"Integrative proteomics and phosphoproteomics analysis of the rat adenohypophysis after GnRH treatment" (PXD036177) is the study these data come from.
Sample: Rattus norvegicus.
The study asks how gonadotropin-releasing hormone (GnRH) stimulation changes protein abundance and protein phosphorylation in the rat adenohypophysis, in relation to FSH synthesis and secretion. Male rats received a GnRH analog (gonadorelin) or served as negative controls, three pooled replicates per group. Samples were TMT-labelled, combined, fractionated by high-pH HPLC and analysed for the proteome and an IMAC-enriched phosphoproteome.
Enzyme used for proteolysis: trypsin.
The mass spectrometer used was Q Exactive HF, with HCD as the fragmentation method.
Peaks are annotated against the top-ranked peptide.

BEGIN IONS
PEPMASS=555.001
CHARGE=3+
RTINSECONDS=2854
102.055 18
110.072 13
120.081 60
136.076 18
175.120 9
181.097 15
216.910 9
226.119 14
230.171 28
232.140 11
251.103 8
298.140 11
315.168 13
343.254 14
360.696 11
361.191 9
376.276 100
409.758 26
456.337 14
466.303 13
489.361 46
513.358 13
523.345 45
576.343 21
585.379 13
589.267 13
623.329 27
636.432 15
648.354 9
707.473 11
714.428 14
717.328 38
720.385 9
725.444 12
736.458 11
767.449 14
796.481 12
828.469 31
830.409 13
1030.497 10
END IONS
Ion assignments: y1 +K[TMT6plex] at 376.28 | y2 +F at 523.35 | y4 +NV at 736.46 | b1 +[TMT6plex]-L at 343.25 | b2 +L at 456.34 | b3 +E at 585.38 | b4 +E at 714.43 | b5 +N at 828.47 | y5-17^2 at 409.76 | imm(E) at 102.06 | imm(F) at 120.08 | whole tag at 230.17
Plausible peptides: {"[TMT6plex]-LLEENVNVFK[TMT6plex]": 0.99}
Modifications: a TMT 6/10/11-plex tag on the N-terminus and a TMT 6/10/11-plex tag on K10
Intensity explained: 47%
Cleavages seen: 8 of 9
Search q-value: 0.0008
Residues the ladder does not order: N7-V8